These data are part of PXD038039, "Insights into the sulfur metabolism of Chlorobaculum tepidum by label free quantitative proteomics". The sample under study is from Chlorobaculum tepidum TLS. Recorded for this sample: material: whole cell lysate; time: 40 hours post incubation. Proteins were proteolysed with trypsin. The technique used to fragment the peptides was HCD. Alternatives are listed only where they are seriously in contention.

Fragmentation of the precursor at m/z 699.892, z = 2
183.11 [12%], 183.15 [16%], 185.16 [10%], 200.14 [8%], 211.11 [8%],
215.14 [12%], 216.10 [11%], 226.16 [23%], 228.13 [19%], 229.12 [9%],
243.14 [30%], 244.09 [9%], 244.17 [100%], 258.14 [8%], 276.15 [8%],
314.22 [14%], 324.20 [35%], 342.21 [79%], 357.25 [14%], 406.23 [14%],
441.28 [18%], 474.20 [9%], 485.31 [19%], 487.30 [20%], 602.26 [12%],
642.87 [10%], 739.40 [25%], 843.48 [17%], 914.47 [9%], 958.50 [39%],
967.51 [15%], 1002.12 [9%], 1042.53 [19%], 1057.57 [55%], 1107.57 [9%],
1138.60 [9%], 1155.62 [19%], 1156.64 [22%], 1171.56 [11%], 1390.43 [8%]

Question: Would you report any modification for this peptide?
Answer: Negative.

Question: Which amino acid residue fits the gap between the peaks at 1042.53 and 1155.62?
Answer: gap=113.09; residue=leucine or isoleucine (L/I); residue mass=113.08

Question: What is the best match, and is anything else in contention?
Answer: GGKVVDQMVGALPK
Probability correct: 99%

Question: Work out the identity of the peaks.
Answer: 244.17 (y2+); 357.25 (y3+); 485.31 (y5+); 843.48 (y8+); 958.50 (y9+); 1057.57 (y10+); 1156.64 (y11+); 642.87 (y12++); 243.14 (b3+); 342.21 (b4+); 441.28 (b5+); 914.47 (b9+); 1042.53 (b11+); 1155.62 (b12+); 226.16 (y2-H2O+); 324.20 (b4-H2O+); 1138.60 (b12-NH3+); 314.22 (a4+); 216.10 (internal-DQ-CO); 228.13 (internal-VGA); 244.09 (internal-DQ); 474.20 (internal-VDQM)

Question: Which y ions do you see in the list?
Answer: y2, y3, y5, y8, y9, y10, y11 and y12.

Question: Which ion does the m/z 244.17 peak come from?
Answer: At m/z 244.17: y2+, corresponding to the last 2 residues (PK), charge 1+.

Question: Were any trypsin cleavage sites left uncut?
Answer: It contains 1, located after K3.

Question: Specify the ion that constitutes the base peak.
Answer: The peak at m/z 244.17 is the ion y2+, which here means the last 2 residues (PK), charge 1+.